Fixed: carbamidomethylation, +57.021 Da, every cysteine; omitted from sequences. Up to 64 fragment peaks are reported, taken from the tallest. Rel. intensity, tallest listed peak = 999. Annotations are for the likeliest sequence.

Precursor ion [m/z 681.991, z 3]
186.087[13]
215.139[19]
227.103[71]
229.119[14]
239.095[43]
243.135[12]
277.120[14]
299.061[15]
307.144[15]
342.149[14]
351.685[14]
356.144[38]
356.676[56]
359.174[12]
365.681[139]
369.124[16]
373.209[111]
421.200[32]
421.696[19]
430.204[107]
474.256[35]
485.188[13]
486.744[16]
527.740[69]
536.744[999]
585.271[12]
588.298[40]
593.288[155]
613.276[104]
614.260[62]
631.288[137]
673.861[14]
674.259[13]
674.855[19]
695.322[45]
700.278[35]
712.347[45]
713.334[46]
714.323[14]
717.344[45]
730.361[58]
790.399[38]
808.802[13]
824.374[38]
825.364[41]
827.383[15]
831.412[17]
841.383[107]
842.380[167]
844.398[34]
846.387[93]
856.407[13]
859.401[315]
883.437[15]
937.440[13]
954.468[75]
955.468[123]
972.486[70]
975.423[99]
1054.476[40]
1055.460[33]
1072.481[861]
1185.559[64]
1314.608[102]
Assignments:
ion	m/z
EL-CO internal	215.14
PE internal	227.10
y4-NH3^2	229.12
EL internal	243.14
b3-NH3	342.15
PEE internal	356.14
b3	359.17
y3	373.21
y4	474.26
PEEE internal	485.19
y9-H2O^2	527.74
y9^2	536.74
y5	588.30
y10^2	593.29
b6-H2O	613.28
b6-NH3	614.26
b6	631.29
PEEENT internal	700.28
b7-H2O	712.35
b7-NH3	713.33
y6	717.34
b7	730.36
b8-H2O	841.38
b8-NH3	842.38
y7	846.39
b8	859.40
b9-H2O	954.47
b9	972.49
y8	975.42
y9-H2O	1054.48
y9-NH3	1055.46
y9	1072.48
y10	1185.56
y11	1314.61
Proposed sequence: QMVGNTVELPEEENTPEK (almost certain, 99%)
Modifications: none; Elemental formula: C85H138N22O34S; Calculated monoisotopic mass: 2042.9467 Da; Share of listed intensity explained: 81%; Order not fixed by the main ion series: Q1-V3, G4-T6, P16-K18

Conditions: Organism(s): Homo sapiens. Which fragmentation method? HCD.